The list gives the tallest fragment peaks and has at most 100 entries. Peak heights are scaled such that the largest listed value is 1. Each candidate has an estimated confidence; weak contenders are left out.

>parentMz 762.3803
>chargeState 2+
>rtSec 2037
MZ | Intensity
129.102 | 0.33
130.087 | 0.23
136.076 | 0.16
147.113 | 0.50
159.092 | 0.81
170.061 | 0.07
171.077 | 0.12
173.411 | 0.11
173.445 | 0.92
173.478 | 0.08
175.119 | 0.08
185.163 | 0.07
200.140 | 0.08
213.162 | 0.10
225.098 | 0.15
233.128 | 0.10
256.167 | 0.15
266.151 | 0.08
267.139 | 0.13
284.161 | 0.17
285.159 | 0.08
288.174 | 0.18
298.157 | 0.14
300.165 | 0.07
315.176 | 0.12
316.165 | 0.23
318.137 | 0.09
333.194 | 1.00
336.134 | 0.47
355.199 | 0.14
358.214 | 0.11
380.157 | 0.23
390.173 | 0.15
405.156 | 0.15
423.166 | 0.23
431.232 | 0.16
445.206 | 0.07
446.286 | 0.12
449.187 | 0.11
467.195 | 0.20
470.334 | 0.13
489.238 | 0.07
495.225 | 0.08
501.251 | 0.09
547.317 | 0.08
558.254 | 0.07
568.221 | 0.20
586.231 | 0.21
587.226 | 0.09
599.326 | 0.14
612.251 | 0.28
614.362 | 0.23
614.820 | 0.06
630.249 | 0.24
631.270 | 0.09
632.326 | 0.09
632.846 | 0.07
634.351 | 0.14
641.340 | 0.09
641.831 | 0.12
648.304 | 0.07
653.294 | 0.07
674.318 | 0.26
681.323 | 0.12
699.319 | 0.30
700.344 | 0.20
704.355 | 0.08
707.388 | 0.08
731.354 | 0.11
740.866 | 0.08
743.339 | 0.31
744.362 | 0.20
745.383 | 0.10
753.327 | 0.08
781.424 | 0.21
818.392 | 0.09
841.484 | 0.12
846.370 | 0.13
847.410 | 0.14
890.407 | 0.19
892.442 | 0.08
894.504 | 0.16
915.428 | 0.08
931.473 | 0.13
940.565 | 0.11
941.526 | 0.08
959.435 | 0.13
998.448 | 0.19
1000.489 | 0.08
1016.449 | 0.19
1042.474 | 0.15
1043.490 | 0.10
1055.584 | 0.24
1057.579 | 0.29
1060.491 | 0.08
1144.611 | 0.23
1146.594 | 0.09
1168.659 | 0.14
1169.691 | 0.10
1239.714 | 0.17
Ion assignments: y1-H2O = 129.102, y1-NH3 = 130.087, imm Y = 136.076, y1 = 147.113, imm W = 159.092, y2-NH3 = 316.165, y2 = 333.194, b3 = 380.157, b4 = 467.195, y4 = 547.317, b5-H2O = 612.251, b5 = 630.249, y10-H2O^2 = 632.326, y5 = 634.351, y10^2 = 641.340, b6 = 743.339, y6 = 781.424, b7 = 890.407, y7 = 894.504, b8-H2O = 959.435, y8 = 1057.579, b9-H2O = 1060.491, y9 = 1144.611
Peptide call: (+26)-TDHSYIFSTIWK
Probability correct: 0.90
Could also be: nothing close
Monoisotopic mass: 1522.7456 Da
Error: +0.3 ppm
Bonds covered: 9 of 11
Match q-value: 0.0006
Source protein: Metallo-beta-lactamase domain protein (fprA, D5RFV7)
Species: Fusobacterium nucleatum
Observed mass: 1522.746 Da

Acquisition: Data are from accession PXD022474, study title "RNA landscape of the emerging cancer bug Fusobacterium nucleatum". Taxonomy: Fusobacterium nucleatum subsp. nucleatum ATCC 23726. Recorded for this sample: strain: ATCC 23726. Protease for the digest: trypsin. These are HCD spectra acquired on Orbitrap Fusion.